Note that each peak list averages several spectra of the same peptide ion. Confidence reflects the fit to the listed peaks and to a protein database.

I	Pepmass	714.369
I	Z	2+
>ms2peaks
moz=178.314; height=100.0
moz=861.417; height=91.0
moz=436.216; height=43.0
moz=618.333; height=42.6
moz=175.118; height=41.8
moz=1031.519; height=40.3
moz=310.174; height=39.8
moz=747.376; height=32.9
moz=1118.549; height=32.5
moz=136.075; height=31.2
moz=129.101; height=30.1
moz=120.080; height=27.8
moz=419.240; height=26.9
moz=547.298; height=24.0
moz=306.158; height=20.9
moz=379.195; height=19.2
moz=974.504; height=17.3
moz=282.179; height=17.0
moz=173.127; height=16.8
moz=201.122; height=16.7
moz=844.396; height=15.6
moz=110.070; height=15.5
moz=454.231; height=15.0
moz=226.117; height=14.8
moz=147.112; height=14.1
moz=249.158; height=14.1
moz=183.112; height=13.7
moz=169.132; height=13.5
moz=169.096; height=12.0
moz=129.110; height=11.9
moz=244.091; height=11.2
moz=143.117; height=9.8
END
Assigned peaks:
175.12 y_1 +R
306.16 y_2 +M
419.24 y_3 +L
547.30 y_4 +Q
618.33 y_5 +A
747.38 y_6 +E
861.42 y_7 +N
974.50 y_8 +L
1031.52 y_9 +G
1118.55 y_10 +S
310.17 b_3 +Q[-17.0265]VV
454.23 b_5 +SG
844.40 y_7-NH3
379.20 b_4-H2O
436.22 b_5-H2O
183.11 a_2
282.18 a_3
244.09 internal NE
129.11 immonium R
Proposed peptide: Q[-17.0265]VVSGLNEAQLMR
How sure: high, 99%
Modified residues: cyclisation to pyroglutamate on Q1 | Molecular formula: C60H102N18O20S | Calculated monoisotopic mass: 1426.7238 Da | Intensity explained: 64% | Bond coverage: 10 of 12 | Protein: Putative glutamate--cysteine ligase 2 (ybdK, P77213) | Protein positions: 337-349 | Species: Escherichia coli

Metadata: organism=Escherichia coli. Spectra were acquired by HCD fragmentation.